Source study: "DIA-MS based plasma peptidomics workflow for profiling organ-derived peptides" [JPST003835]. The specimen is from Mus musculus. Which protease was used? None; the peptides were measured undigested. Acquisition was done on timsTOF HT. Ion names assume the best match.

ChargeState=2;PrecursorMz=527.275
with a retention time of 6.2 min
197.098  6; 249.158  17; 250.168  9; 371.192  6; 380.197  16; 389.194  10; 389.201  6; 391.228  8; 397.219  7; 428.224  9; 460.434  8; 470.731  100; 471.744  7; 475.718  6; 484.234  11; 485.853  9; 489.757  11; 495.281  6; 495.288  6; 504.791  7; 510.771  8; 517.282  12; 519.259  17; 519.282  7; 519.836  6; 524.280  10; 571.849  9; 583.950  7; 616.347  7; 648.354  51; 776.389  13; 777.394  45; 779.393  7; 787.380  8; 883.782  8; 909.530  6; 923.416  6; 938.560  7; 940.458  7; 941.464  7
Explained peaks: 648.354 = y6, 777.394 = y7, 389.201 = y7²⁺, 940.458 = y8, 470.731 = y8²⁺, 397.219 = b6²⁺, 380.197 = y7-H2O²⁺, 249.158 = a2, 517.282 = internal EKMK, 941.464 = y8+i
Ranking:
1. LYEKMKGGQ (0.95)
Modifications: none
Chemical formula: C46H76N12O14S
Explained intensity: 52%
Backbone bonds with an ion: 4 of 8
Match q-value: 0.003
Protein match: Neuroendocrine protein 7B2 (Scg5, P12961)
Taxon: Mus musculus
Neutral mass: 1052.535 Da